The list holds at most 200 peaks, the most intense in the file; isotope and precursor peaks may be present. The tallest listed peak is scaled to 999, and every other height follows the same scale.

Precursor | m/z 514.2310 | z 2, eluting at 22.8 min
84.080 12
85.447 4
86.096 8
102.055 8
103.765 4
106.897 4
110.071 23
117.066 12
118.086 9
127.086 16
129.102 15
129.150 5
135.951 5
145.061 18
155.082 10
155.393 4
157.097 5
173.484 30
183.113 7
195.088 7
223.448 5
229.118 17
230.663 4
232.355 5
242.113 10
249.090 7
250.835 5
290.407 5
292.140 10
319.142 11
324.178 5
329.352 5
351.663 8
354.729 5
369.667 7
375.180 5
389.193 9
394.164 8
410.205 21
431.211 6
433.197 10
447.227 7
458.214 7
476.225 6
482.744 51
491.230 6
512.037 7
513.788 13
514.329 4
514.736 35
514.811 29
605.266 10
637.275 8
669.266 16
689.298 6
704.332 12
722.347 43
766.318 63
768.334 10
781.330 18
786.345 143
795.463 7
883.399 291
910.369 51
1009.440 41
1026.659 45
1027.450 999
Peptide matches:
* SGPPGHTM(+15.99)EV	0.90
Mods: oxidation on M8; Monoisotopic mass: 1026.4440 Da; Cleavages seen: 6 of 9; Protein match: Protein NDRG2 (NDRG2, Q9UN36); Protein's organism: Homo sapiens; Neutral mass: 1026.447 Da
Ions assigned: 118.086 is y1+, 394.164 is y3+, 689.298 is y6+, 786.345 is y7+, 883.399 is y8+, 145.061 is b2+, 242.113 is b3+, 781.330 is b8+, 910.369 is b9+, 229.118 is y2-H2O+, 431.211 is y4-CH4SO+, 722.347 is y7-CH4SO+, 768.334 is y7-H2O+, 433.197 is y8-H2O++, 117.066 is a2+, 1027.450 is precursor+, 292.140 is int. PGH, 389.193 is int. PPGH, 637.275 is int. PPGHTM(+15.99), 669.266 is int. PGHTM(+15.99)E, 102.055 is imm(E), 110.071 is imm(H)

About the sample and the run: Taxonomy: Homo sapiens. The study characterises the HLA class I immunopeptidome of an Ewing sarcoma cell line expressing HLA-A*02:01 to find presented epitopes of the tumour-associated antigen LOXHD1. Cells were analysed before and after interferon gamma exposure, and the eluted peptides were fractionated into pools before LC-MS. Experimental condition: run type: fraction series; strain: SK-N-MC expressing HLA-A*02:01; material: cells; health: Ewing sarcoma; treatment: untreated; extract: HLA class I peptides (bb7.2 immunoprecipitation); fraction: 2. Was there a digestion step? No, the peptides were measured without protease treatment. The data come from Orbitrap Fusion.